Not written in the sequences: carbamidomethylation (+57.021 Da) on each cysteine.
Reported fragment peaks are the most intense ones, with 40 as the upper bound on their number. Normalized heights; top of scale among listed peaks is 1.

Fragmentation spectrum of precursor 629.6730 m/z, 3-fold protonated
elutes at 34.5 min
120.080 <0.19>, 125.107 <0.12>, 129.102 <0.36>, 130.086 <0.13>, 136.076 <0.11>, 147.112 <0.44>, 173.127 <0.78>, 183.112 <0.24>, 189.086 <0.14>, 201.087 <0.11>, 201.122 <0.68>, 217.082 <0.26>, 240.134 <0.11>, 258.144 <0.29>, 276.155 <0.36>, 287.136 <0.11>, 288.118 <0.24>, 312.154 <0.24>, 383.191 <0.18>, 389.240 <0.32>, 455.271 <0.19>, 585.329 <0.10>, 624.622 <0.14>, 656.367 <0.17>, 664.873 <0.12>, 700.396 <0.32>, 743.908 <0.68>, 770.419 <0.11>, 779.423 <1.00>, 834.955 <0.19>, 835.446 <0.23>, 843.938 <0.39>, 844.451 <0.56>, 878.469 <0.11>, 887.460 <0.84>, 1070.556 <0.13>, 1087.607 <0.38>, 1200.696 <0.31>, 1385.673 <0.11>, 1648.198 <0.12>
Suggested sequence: LSEASAQLNEKDLVIEK (0.99)
Elemental formula: C81H139N21O30 | Calculated mass: 1885.9997 Da | Share of listed intensity explained: 85% | Bond coverage: 11 of 16 | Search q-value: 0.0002 | Species: Caenorhabditis elegans | Precursor neutral mass: 1885.997 Da
Peaks accounted for:
* 129.102 = y_1-H2O
* 130.086 = y_1-NH3
* 147.112 = y_1
* 173.127 = a_2
* 183.112 = b_2-H2O
* 189.086 = internal SE-CO
* 201.087 = internal EA
* 201.122 = b_2
* 217.082 = internal SE
* 258.144 = y_2-H2O
* 276.155 = y_2
* 287.136 = internal SAQ
* 288.118 = internal SEA
* 312.154 = b_3-H2O
* 383.191 = b_4-H2O
* 389.240 = y_3
* 656.367 = y_11-NH3^2+
* 664.873 = y_11^2+
* 700.396 = y_12^2+
* 743.908 = y_13^2+
* 770.419 = y_14-H2O^2+
* 779.423 = y_14^2+
* 834.955 = y_15-H2O^2+
* 835.446 = y_15-NH3^2+
* 843.938 = y_15^2+
* 878.469 = y_16-H2O^2+
* 887.460 = y_16^2+
* 1070.556 = y_9-NH3
* 1087.607 = y_9
* 1200.696 = y_10

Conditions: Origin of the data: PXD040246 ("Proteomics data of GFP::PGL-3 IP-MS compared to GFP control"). Species: Caenorhabditis elegans. Enzyme used for proteolysis: trypsin. MS/MS on Orbitrap Exploris 480, fragmentation by HCD.